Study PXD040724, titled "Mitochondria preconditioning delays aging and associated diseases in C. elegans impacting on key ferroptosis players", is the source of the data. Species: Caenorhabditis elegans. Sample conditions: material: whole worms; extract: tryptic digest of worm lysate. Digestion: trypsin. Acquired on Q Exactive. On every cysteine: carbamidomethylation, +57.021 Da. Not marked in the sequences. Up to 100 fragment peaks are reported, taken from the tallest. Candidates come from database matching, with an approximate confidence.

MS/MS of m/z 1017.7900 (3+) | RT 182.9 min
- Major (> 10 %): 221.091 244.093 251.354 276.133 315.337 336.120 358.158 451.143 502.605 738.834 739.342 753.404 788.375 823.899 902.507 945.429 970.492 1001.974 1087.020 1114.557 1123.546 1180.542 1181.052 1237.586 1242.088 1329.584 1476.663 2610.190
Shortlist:
- GYDDQLDELLNEAVFDEDHDEMVIVK [very likely, 90%]
Mods: none; Calculated mass: 3050.3703 Da; Explained intensity: 62%; Backbone bonds with an ion: 11 of 25; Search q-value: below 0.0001; Protein: GTP cyclohydrolase 1 (cat-4, Q19980); Taxon: Caenorhabditis elegans
Peak annotations: 1181.052 -> y20++ M+1, 1476.663 -> b13+, 1180.542 -> y20++, 221.091 -> b2+, 1001.974 -> y17++, 1329.584 -> y11+, 945.429 -> y16++, 823.899 -> y14++, 244.093 -> int DQ, 970.492 -> y8+, 739.342 -> y12++ M+1, 738.834 -> y12++, 788.375 -> y13++, 451.143 -> b4+, 336.120 -> b3+, 358.158 -> int LDE